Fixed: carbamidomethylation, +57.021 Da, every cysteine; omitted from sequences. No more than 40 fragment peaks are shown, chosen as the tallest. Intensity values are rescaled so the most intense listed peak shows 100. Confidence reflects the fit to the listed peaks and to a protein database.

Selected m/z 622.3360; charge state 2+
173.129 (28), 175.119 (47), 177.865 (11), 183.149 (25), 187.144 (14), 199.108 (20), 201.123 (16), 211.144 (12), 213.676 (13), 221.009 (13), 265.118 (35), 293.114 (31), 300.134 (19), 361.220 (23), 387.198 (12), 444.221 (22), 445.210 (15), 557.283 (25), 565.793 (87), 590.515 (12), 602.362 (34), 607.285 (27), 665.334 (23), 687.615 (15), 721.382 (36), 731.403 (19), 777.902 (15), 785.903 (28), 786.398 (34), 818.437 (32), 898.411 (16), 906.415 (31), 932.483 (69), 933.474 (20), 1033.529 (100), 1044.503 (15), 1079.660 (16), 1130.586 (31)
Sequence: LPTNSESNILR
Probability correct: 99%
Theoretical neutral mass: 1242.6568 Da; Precursor mass error: +0.5 ppm; Explained intensity: 48%; Precursor neutral mass: 1242.657 Da
Fragment matches: y1 = 175.119, y5 = 602.362, y6 = 731.403, y7 = 818.437, y8 = 932.483, y9 = 1033.529, y10 = 1130.586, y10²⁺ = 565.793, b2 = 211.144, y10-NH3²⁺ = 557.283, a2 = 183.149, int(PT) = 199.108

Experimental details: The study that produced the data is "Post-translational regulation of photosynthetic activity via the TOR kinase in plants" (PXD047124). The sample comes from Nicotiana benthamiana. The sample: material: leaf; treatment: biotin labelling; extract: streptavidin enrichment of biotinylated proteins. Protease for the digest: trypsin. Acquired on Q Exactive with HCD.